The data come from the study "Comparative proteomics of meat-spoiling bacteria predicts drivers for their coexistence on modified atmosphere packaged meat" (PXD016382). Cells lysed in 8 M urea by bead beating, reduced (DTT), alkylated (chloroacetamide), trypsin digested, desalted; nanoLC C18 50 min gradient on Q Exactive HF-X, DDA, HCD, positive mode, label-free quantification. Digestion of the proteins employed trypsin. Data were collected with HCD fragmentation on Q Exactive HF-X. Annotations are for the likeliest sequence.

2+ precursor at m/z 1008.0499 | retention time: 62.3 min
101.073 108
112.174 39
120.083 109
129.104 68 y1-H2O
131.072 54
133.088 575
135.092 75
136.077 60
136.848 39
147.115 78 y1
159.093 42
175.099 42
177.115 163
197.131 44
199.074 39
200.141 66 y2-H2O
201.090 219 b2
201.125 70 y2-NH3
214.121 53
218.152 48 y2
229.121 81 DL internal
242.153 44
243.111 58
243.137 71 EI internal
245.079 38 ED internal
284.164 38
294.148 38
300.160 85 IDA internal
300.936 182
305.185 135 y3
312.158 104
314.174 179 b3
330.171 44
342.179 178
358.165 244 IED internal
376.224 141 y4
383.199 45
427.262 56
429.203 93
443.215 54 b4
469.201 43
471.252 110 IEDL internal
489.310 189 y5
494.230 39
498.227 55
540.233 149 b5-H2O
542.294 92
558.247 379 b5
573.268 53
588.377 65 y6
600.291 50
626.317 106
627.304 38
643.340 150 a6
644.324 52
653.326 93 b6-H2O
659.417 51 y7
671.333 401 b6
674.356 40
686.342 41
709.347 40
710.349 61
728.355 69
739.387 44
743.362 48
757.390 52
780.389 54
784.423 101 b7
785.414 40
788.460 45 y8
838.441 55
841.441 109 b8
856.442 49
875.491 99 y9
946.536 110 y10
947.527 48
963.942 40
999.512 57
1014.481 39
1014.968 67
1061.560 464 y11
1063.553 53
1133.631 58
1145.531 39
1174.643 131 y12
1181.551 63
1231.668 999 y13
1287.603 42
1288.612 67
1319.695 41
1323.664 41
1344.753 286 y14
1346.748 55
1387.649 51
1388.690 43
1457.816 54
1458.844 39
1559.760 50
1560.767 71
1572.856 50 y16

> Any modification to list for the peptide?
No.

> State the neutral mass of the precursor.
Result 2014.085 Da; calc: (m/z − 1.00728) × 2.

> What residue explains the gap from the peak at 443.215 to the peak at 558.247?
They sit 115.032 apart, and that matches aspartate (D) (residue mass 115.027).

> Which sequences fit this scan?
AEIEDLIGIDASEAVLASAK
Reliability: probable

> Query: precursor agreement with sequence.
The theoretical m/z is 1008.0308, which gives an error of +19.0 ppm.